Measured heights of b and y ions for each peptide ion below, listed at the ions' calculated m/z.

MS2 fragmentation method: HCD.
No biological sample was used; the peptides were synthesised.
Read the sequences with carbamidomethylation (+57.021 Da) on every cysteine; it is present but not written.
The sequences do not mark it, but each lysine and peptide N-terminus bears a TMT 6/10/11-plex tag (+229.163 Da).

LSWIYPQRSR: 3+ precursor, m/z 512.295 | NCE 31
m/z 175.119 intensiteit 190 y1
m/z 209.630 intensiteit 20 y3²⁺
m/z 262.151 intensiteit 70 y2
m/z 322.185 intensiteit 400 y5²⁺
m/z 343.254 intensiteit 90 b1
m/z 403.717 intensiteit 230 y6²⁺
m/z 418.252 intensiteit 20 y3
m/z 430.286 intensiteit 170 b2
m/z 460.259 intensiteit 50 y7²⁺
m/z 546.311 intensiteit 40 y4
m/z 553.299 intensiteit 50 y8²⁺
m/z 596.815 intensiteit 240 y9²⁺
m/z 616.366 intensiteit 960 b3
m/z 637.366 intensiteit 100 b8²⁺
m/z 643.363 intensiteit 580 y5
m/z 680.882 intensiteit 150 b9²⁺
m/z 729.450 intensiteit 1000 b4
m/z 806.427 intensiteit 150 y6
m/z 892.513 intensiteit 200 b5
m/z 919.511 intensiteit 20 y7

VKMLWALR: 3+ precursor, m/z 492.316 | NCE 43
m/z 175.119 intensiteit 1000 y1
m/z 288.203 intensiteit 60 y2
m/z 329.239 intensiteit 140 b1
m/z 343.752 intensiteit 260 b2²⁺
m/z 359.240 intensiteit 110 y3
m/z 409.272 intensiteit 530 b3²⁺
m/z 465.814 intensiteit 970 b4²⁺
m/z 558.854 intensiteit 510 b5²⁺
m/z 573.855 intensiteit 140 y7²⁺
m/z 594.372 intensiteit 260 b6²⁺
m/z 650.914 intensiteit 70 b7²⁺
m/z 658.404 intensiteit 100 y5
m/z 686.497 intensiteit 30 b2
m/z 789.444 intensiteit 80 y6
m/z 817.537 intensiteit 20 b3
m/z 930.621 intensiteit 40 b4

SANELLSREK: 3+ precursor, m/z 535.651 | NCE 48
m/z 317.202 intensiteit 220 b1
m/z 331.213 intensiteit 50 y3²⁺
m/z 374.729 intensiteit 30 y4²⁺
m/z 376.276 intensiteit 420 y1
m/z 388.239 intensiteit 290 b2
m/z 431.271 intensiteit 40 y5²⁺
m/z 487.813 intensiteit 100 y6²⁺
m/z 502.282 intensiteit 660 b3
m/z 505.318 intensiteit 300 y2
m/z 550.817 intensiteit 30 b8²⁺
m/z 552.335 intensiteit 20 y7²⁺
m/z 609.356 intensiteit 30 y8²⁺
m/z 631.325 intensiteit 1000 b4
m/z 644.875 intensiteit 40 y9²⁺
m/z 744.409 intensiteit 260 b5
m/z 748.451 intensiteit 30 y4
m/z 857.493 intensiteit 70 b6
m/z 861.536 intensiteit 40 y5
m/z 944.525 intensiteit 30 b7

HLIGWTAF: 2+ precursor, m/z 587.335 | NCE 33
m/z 166.086 intensiteit 553 y1
m/z 237.123 intensiteit 426 y2
m/z 325.713 intensiteit 255 b4²⁺
m/z 338.171 intensiteit 85 y3
m/z 367.229 intensiteit 340 b1
m/z 418.753 intensiteit 340 b5²⁺
m/z 469.276 intensiteit 542 b6²⁺
m/z 480.313 intensiteit 617 b2
m/z 504.795 intensiteit 128 b7²⁺
m/z 593.397 intensiteit 915 b3
m/z 650.419 intensiteit 1000 b4
m/z 836.498 intensiteit 394 b5
m/z 937.546 intensiteit 192 b6
m/z 1008.583 intensiteit 64 b7

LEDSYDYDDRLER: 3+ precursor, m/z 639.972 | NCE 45
m/z 175.119 intensiteit 1000 y1
m/z 287.177 intensiteit 520 y4²⁺
m/z 304.162 intensiteit 170 y2
m/z 343.254 intensiteit 320 b1
m/z 344.690 intensiteit 640 y5²⁺
m/z 402.204 intensiteit 40 y6²⁺
m/z 417.246 intensiteit 430 y3
m/z 472.297 intensiteit 290 b2
m/z 483.736 intensiteit 210 y7²⁺
m/z 573.347 intensiteit 50 y4
m/z 587.324 intensiteit 970 b3
m/z 666.297 intensiteit 70 y10²⁺
m/z 674.356 intensiteit 400 b4
m/z 688.374 intensiteit 20 y5
m/z 723.810 intensiteit 10 y11²⁺
m/z 837.419 intensiteit 60 b5
m/z 952.446 intensiteit 230 b6
m/z 1230.536 intensiteit 20 b8
m/z 1345.563 intensiteit 10 b9

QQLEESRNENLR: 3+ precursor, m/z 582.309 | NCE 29
m/z 175.119 intensiteit 200 y1
m/z 358.229 intensiteit 50 b1
m/z 402.246 intensiteit 80 y3
m/z 444.736 intensiteit 1000 y7²⁺
m/z 486.287 intensiteit 150 b2
m/z 509.257 intensiteit 370 y8²⁺
m/z 531.289 intensiteit 20 y4
m/z 550.799 intensiteit 100 b7²⁺
m/z 599.371 intensiteit 90 b3
m/z 607.820 intensiteit 30 b8²⁺
m/z 630.321 intensiteit 20 y10²⁺
m/z 645.331 intensiteit 90 y5
m/z 672.341 intensiteit 190 b9²⁺
m/z 694.350 intensiteit 60 y11²⁺
m/z 728.414 intensiteit 190 b4
m/z 729.363 intensiteit 240 b10²⁺
m/z 785.905 intensiteit 250 b11²⁺
m/z 857.457 intensiteit 350 b5

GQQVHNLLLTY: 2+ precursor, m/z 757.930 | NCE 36
m/z 182.081 intensiteit 10 y1
m/z 283.129 intensiteit 20 y2
m/z 390.222 intensiteit 340 b5²⁺
m/z 415.250 intensiteit 20 b2
m/z 447.243 intensiteit 1000 b6²⁺
m/z 503.785 intensiteit 420 b7²⁺
m/z 543.309 intensiteit 160 b3
m/z 560.327 intensiteit 70 b8²⁺
m/z 642.377 intensiteit 270 b4
m/z 779.436 intensiteit 50 b5
m/z 893.479 intensiteit 30 b6
m/z 1006.563 intensiteit 10 b7

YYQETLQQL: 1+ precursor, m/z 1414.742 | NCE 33
m/z 260.160 intensiteit 30 y2
m/z 393.234 intensiteit 560 b1
m/z 556.297 intensiteit 440 b2
m/z 684.355 intensiteit 510 b3
m/z 813.398 intensiteit 910 b4
m/z 914.446 intensiteit 1000 b5
m/z 1027.530 intensiteit 550 b6
m/z 1155.588 intensiteit 570 b7
m/z 1283.647 intensiteit 190 b8

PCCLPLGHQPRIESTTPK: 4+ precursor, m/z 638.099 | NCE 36
m/z 237.168 intensiteit 230 y2²⁺
m/z 376.276 intensiteit 250 y1
m/z 473.328 intensiteit 1000 y2
m/z 487.254 intensiteit 350 b2
m/z 508.289 intensiteit 50 y11³⁺
m/z 515.938 intensiteit 10 b11³⁺
m/z 564.991 intensiteit 20 y13³⁺
m/z 574.376 intensiteit 90 y3
m/z 580.845 intensiteit 10 y8²⁺
m/z 582.796 intensiteit 50 b8²⁺
m/z 596.646 intensiteit 30 b13³⁺
m/z 597.342 intensiteit 60 y14³⁺
m/z 625.657 intensiteit 30 b14³⁺
m/z 629.372 intensiteit 590 y9²⁺
m/z 646.826 intensiteit 70 b9²⁺
m/z 647.284 intensiteit 970 b3
m/z 659.340 intensiteit 20 b15³⁺
m/z 675.424 intensiteit 40 y4
m/z 693.401 intensiteit 290 y10²⁺
m/z 760.368 intensiteit 810 b4
m/z 761.931 intensiteit 270 y11²⁺
m/z 762.456 intensiteit 260 y5
m/z 773.403 intensiteit 30 b11²⁺
m/z 790.441 intensiteit 890 y12²⁺
m/z 846.983 intensiteit 400 y13²⁺
m/z 857.421 intensiteit 30 b5
m/z 891.498 intensiteit 30 y6
m/z 894.466 intensiteit 60 b13²⁺
m/z 895.510 intensiteit 940 y14²⁺
m/z 937.982 intensiteit 30 b14²⁺
m/z 952.052 intensiteit 30 y15²⁺
m/z 970.505 intensiteit 130 b6
m/z 988.506 intensiteit 70 b15²⁺
m/z 1004.583 intensiteit 40 y7
m/z 1027.527 intensiteit 210 b7
m/z 1039.030 intensiteit 20 b16²⁺
m/z 1164.586 intensiteit 20 b8
m/z 1257.736 intensiteit 20 y9
m/z 1292.644 intensiteit 20 b9

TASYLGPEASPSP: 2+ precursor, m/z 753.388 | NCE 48
m/z 116.071 intensiteit 540 y1
m/z 203.103 intensiteit 410 y2
m/z 300.155 intensiteit 110 y3
m/z 331.218 intensiteit 310 b1
m/z 402.255 intensiteit 400 b2
m/z 489.287 intensiteit 1000 b3
m/z 652.350 intensiteit 850 b4
m/z 765.434 intensiteit 330 b5
m/z 822.456 intensiteit 450 b6
m/z 1048.551 intensiteit 60 b8

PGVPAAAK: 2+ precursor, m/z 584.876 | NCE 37
m/z 376.276 intensiteit 160 y1
m/z 384.244 intensiteit 220 b2
m/z 447.313 intensiteit 80 y2
m/z 483.313 intensiteit 450 b3
m/z 518.350 intensiteit 90 y3
m/z 589.387 intensiteit 60 y4
m/z 651.403 intensiteit 40 b5
m/z 686.440 intensiteit 1000 y5
m/z 722.440 intensiteit 70 b6
m/z 785.508 intensiteit 50 y6
m/z 793.477 intensiteit 40 b7
m/z 842.530 intensiteit 60 y7

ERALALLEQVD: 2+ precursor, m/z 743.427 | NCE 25
m/z 134.045 intensiteit 10 y1
m/z 233.113 intensiteit 60 y2
m/z 359.213 intensiteit 20 b1
m/z 361.172 intensiteit 40 y3
m/z 442.282 intensiteit 20 b6²⁺
m/z 490.214 intensiteit 30 y4
m/z 498.824 intensiteit 50 b7²⁺
m/z 563.345 intensiteit 170 b8²⁺
m/z 603.298 intensiteit 10 y5
m/z 627.374 intensiteit 850 b9²⁺
m/z 676.909 intensiteit 1000 b10²⁺
m/z 699.435 intensiteit 20 b4
m/z 770.472 intensiteit 20 b5
m/z 883.556 intensiteit 30 b6
m/z 996.640 intensiteit 50 b7
m/z 1125.683 intensiteit 60 b8
m/z 1253.741 intensiteit 40 b9

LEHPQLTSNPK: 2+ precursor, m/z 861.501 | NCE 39
m/z 343.254 intensiteit 320 b1
m/z 376.276 intensiteit 150 y1
m/z 417.737 intensiteit 40 b5²⁺
m/z 472.297 intensiteit 950 b2
m/z 473.328 intensiteit 1000 y2
m/z 557.327 intensiteit 50 y8²⁺
m/z 587.371 intensiteit 90 y3
m/z 609.356 intensiteit 700 b3
m/z 625.856 intensiteit 40 y9²⁺
m/z 674.403 intensiteit 160 y4
m/z 706.409 intensiteit 30 b4
m/z 775.451 intensiteit 200 y5
m/z 834.467 intensiteit 130 b5
m/z 888.535 intensiteit 120 y6
m/z 947.551 intensiteit 90 b6
m/z 1016.594 intensiteit 50 y7
m/z 1048.599 intensiteit 60 b7
m/z 1113.646 intensiteit 460 y8
m/z 1249.674 intensiteit 150 b9
m/z 1250.705 intensiteit 100 y9
m/z 1379.748 intensiteit 30 y10

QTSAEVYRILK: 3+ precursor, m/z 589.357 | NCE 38
m/z 358.229 intensiteit 407 b1
m/z 376.276 intensiteit 889 y1
m/z 379.776 intensiteit 49 y4²⁺
m/z 459.276 intensiteit 111 b2
m/z 461.308 intensiteit 37 y5²⁺
m/z 489.360 intensiteit 876 y2
m/z 510.842 intensiteit 864 y6²⁺
m/z 546.308 intensiteit 161 b3
m/z 582.814 intensiteit 444 b8²⁺
m/z 602.444 intensiteit 716 y3
m/z 610.882 intensiteit 74 y8²⁺
m/z 617.346 intensiteit 358 b4
m/z 639.356 intensiteit 74 b9²⁺
m/z 654.398 intensiteit 161 y9²⁺
m/z 695.898 intensiteit 161 b10²⁺
m/z 704.922 intensiteit 963 y10²⁺
m/z 746.388 intensiteit 1000 b5
m/z 758.545 intensiteit 37 y4
m/z 845.457 intensiteit 481 b6
m/z 1008.520 intensiteit 86 b7
m/z 1020.677 intensiteit 25 y6
m/z 1408.836 intensiteit 49 y10